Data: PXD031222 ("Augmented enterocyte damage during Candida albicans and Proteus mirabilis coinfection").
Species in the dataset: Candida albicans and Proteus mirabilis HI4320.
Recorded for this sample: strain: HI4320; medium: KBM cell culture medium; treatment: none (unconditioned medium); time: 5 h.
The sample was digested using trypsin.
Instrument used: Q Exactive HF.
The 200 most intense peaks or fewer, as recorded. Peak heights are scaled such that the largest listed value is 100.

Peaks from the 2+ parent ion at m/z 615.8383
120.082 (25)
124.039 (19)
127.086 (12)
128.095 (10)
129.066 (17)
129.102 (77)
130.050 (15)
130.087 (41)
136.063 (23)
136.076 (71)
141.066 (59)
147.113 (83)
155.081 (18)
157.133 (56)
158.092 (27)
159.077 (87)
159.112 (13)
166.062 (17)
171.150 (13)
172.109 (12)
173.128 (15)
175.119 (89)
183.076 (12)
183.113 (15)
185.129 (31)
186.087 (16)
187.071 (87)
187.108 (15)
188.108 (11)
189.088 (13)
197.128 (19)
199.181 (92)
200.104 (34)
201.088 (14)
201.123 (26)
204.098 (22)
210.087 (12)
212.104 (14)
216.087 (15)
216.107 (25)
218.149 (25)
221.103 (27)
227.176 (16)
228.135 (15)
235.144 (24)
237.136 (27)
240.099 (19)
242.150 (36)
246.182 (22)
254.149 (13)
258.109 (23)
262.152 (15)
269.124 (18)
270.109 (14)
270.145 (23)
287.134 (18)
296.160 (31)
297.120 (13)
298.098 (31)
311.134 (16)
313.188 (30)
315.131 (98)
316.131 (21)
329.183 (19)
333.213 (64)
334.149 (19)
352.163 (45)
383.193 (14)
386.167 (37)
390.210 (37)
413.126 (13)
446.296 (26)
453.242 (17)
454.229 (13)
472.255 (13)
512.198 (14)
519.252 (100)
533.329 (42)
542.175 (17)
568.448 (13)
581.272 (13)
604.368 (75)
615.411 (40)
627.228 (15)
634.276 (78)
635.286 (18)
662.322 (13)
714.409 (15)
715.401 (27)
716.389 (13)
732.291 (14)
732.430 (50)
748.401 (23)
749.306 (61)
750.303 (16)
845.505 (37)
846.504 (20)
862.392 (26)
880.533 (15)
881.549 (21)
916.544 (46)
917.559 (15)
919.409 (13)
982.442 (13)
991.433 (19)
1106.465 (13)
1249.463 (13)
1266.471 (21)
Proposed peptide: GEQALQASLSVK
P(correct): 99%
Runners-up: none close
Modified residues: none
Monoisotopic mass: 1229.6616 Da
Backbone bonds with an ion: 10 of 11
Protein: 2-isopropylmalate synthase (leuA, B4F194)
Species: Proteus mirabilis
Termini: one end was not made by the enzyme
Assigned peaks:
* 129.102 = y1-H2O
* 130.087 = y1-NH3
* 147.113 = y1
* 159.077 = a2
* 187.071 = b2
* 246.182 = y2
* 287.134 = a3
* 297.120 = b3-H2O
* 313.188 = int(QAL)
* 315.131 = b3
* 333.213 = y3
* 386.167 = b4
* 446.296 = y4
* 533.329 = y5
* 604.368 = y6
* 714.409 = y7-H2O
* 715.401 = y7-NH3
* 732.430 = y7
* 845.505 = y8
* 846.504 = y8 isotope
* 916.544 = y9